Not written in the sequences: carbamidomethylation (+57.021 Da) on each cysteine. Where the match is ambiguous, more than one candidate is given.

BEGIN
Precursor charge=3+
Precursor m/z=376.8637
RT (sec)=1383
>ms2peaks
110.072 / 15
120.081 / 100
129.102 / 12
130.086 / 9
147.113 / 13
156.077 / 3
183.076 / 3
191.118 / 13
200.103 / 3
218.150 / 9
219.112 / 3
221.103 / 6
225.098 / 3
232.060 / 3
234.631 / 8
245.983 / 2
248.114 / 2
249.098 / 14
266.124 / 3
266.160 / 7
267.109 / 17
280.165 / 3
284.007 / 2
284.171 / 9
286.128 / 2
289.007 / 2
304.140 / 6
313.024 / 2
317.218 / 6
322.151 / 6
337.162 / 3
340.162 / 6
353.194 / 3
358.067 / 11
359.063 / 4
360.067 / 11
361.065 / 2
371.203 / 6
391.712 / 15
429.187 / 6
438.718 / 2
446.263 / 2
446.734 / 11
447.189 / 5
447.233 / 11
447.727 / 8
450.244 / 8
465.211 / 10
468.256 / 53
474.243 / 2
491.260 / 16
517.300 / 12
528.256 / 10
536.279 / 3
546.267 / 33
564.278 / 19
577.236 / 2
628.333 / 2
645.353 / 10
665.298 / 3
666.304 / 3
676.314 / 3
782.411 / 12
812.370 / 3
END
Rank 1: FAQHQAEVAK, probability 0.99
Modifications: none | Calculated mass: 1127.5724 Da | Matched intensity: 48% | Bonds covered: 9 of 9
What each peak is: 110.072 = immonium H | 120.081 = immonium F | 129.102 = y1-H2O | 130.086 = y1-NH3 | 147.113 = y1 | 191.118 = a2 | 200.103 = internal AQ | 218.150 = y2 | 219.112 = b2 | 266.124 = internal QH | 317.218 = y3 | 337.162 = internal AQH | 391.712 = y7++ | 446.263 = y4 | 446.734 = y8-H2O++ | 447.233 = y8-NH3++ | 491.260 = y9++ | 517.300 = y5 | 628.333 = y6-NH3 | 645.353 = y6 | 666.304 = b6-NH3 | 782.411 = y7 | 812.370 = b7

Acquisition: Sample from Homo sapiens. Fragmented using HCD.